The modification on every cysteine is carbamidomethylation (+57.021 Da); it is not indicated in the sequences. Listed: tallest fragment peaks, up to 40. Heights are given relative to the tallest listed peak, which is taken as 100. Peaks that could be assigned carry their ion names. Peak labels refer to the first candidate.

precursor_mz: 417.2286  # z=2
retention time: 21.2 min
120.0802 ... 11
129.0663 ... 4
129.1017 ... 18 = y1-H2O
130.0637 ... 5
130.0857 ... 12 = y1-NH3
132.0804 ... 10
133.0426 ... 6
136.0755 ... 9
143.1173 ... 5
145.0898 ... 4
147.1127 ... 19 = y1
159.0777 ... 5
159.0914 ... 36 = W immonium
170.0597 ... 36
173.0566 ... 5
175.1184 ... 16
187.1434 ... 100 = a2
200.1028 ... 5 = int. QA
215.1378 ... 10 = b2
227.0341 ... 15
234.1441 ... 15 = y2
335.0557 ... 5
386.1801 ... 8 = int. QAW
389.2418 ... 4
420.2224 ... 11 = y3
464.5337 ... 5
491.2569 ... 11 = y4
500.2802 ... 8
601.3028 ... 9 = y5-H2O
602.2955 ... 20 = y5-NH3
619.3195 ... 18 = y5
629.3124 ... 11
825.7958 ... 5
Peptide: TLQAWSK
How sure: very high
Competing matches: none close
PTMs: none
Precursor mass error: -2.0 ppm
Share of listed intensity explained: 63%
Bonds covered: 5 of 6
Source protein: Chromatin assembly factor 1 subunit B (CHAF1B, Q13112)
Position in protein: 488-494
Specificity: one end was not made by the enzyme
Order taken from the database: T1-L2

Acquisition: Sample origin: Homo sapiens. Recorded for this sample: strain: HepG2-NTCP-K7; material: cell extract; time: 5 min; extract: streptavidin bead pull-down, urea elution. Digestion of the proteins employed trypsin. Fragmentation by HCD; spectra measured on Orbitrap Exploris 480.